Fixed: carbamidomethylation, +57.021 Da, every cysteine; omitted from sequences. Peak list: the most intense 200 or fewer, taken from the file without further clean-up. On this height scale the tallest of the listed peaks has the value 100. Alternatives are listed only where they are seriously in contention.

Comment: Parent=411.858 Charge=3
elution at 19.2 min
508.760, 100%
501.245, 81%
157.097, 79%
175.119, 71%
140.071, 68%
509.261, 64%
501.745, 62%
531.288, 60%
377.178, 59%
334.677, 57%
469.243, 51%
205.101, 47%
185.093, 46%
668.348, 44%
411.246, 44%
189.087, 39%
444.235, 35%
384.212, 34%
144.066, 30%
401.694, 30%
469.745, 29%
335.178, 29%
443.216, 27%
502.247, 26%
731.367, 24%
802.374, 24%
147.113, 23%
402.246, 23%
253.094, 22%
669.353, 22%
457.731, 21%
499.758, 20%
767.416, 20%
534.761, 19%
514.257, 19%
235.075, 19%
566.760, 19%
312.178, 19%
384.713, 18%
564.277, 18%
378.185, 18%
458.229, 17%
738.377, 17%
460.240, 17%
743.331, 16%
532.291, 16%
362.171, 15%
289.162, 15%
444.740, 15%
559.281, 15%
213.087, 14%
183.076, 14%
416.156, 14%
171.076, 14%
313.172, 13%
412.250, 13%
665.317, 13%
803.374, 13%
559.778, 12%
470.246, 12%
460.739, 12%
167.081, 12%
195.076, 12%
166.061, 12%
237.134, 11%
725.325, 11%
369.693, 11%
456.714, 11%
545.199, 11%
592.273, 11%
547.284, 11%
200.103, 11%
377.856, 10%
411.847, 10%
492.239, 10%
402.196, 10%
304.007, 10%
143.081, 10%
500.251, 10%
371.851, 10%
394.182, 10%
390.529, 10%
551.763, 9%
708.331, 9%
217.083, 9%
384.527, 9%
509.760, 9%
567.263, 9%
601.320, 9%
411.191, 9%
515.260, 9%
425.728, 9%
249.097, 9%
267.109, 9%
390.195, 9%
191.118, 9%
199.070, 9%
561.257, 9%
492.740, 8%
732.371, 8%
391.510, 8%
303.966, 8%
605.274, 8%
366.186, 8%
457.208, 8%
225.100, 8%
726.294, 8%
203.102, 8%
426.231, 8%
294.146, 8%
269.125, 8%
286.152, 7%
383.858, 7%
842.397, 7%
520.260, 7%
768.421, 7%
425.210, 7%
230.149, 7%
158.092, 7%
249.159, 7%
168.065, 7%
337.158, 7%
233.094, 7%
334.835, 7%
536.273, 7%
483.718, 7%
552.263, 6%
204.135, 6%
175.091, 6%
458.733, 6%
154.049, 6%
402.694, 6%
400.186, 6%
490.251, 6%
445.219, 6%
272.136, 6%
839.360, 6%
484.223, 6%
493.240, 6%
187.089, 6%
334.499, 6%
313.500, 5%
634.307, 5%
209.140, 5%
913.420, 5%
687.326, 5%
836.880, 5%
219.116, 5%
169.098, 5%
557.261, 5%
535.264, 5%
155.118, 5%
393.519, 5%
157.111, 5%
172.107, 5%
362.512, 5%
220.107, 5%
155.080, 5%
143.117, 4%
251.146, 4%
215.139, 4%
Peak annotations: 147.113 (y1), 205.101 (a2), 230.149 (y2-CH4SO), 233.094 (b2), 294.146 (y2), 369.693 (y6-CH4SO++), 401.694 (y6++), 402.196 (y6++ isotope), 402.694 (y6++ 2nd isotope), 456.714 (y7-H2O++), 457.208 (y7-NH3++), 469.243 (y8-CH4SO++), 469.745 (y8-CH4SO++ isotope), 470.246 (y8-CH4SO++ 2nd isotope), 492.239 (y8-H2O++), 492.740 (y8-H2O++ isotope), 493.240 (y8-H2O++ 2nd isotope), 501.245 (y8++), 501.745 (y8++ isotope), 502.247 (y8++ 2nd isotope), 534.761 (y9-CH4SO++), 535.264 (y9-CH4SO++ isotope), 536.273 (y4), 566.760 (y9++), 567.263 (y9++ isotope), 601.320 (y5-CH4SO), 665.317 (y5), 738.377 (y6-CH4SO), 802.374 (y6), 803.374 (y6 isotope), 913.420 (y7-NH3)
Potential peptides: {"TMAQHEELM[+15.9949]K": "90%"}
Elemental formula: C50H84N14O18S2
Monoisotopic mass: 1232.5529 Da
Bonds covered: 7 of 9
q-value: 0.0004
Protein: Nucleoprotein TPR (TPR, A0AAA9T4R9)
Observed mass: 1232.552 Da
Stretches of unproven order: A3-Q4, E7-L8
Probably co-isolated: ETSM[+15.9949]VHELNR [z=3] - 175.119 (y1), 289.162 (y2), 402.246 (y3), 531.288 (y4), 668.348 (y5), 767.416 (y6)

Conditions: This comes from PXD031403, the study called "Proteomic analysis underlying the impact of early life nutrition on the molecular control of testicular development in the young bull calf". The sample comes from Bos taurus. Experimental condition: material: testes parenchyma. Proteolysis: trypsin. Acquired on Q Exactive with HCD.